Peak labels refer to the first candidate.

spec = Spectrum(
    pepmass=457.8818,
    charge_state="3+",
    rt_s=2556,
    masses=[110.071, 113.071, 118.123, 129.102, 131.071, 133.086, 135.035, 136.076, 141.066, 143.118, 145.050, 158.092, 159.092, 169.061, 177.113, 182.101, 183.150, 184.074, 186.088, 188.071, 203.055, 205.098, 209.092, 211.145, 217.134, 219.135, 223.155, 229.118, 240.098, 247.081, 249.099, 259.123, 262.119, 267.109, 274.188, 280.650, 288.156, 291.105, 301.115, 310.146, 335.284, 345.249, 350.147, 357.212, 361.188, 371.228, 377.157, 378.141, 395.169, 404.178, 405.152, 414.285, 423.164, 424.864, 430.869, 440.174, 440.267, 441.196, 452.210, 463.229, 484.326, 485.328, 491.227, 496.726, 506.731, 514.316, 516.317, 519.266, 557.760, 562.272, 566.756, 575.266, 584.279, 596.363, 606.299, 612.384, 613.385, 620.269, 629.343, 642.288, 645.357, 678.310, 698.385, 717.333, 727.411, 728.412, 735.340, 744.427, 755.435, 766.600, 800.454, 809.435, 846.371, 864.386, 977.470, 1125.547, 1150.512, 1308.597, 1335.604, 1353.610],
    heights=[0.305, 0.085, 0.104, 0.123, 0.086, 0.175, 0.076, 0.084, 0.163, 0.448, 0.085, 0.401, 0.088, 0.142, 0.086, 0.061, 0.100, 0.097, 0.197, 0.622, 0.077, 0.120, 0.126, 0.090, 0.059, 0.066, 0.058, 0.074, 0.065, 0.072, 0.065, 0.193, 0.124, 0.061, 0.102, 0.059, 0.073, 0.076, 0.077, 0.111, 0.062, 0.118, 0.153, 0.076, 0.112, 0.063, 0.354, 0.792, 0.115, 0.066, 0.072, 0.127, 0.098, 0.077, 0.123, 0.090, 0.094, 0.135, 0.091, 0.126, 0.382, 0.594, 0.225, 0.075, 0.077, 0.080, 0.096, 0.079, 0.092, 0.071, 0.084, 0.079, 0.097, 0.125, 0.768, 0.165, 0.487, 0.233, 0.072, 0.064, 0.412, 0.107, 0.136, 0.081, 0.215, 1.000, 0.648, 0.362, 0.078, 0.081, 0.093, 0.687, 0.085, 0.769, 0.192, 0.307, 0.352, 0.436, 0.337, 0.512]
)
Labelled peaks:
- y1 +W, 205.098
- y2 +G, 262.119
- y4 +RT, 519.266
- y5 +S, 606.299
- y6 +E, 735.340
- y7 +E, 864.386
- y8 +I, 977.470
- y9^2 +H, 557.760
- b3 +QEH, 395.169
- b10^2, 584.279
- y6-H2O, 717.333
- y7-H2O, 846.371
- b2-H2O, 240.098
- b3-H2O, 377.157
- b3-NH3, 378.141
- b4-NH3, 491.227
- b5-NH3, 620.269
- b5-H2O^2, 310.146
- b8-NH3^2, 496.726
- b10-NH3, 1150.512
- b10-H2O^2, 575.266
- precursor-NH3^3, 452.210
- imm(H), 110.071
- imm(W), 159.092
Candidates, best first:
- QEHIEESRTGW (almost certain, 99%)
Modified residues: none; Explained intensity: 31%; Bond coverage: 8 of 10; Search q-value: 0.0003; Protein: Prolyl endopeptidase FAP (FAP, Q12884); Position in protein: 336-346; Protein's organism: Homo sapiens; Measured neutral mass: 1370.624 Da; Residues whose order the peaks leave open: Q1-E2, R8-T9

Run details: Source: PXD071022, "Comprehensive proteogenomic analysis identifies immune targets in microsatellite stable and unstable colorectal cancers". Source organism: Homo sapiens. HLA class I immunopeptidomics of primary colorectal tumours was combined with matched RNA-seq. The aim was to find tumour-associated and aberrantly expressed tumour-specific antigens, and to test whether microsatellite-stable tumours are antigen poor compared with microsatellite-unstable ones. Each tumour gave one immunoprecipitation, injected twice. Sample conditions: material: primary tumor tissue (rectum); clinical group: rectum adenocarcinoma; extract: HLA class I peptides (W6/32 immunoprecipitation). Take into account that no protease digestion was applied to these peptides. Measured on Orbitrap Ascend.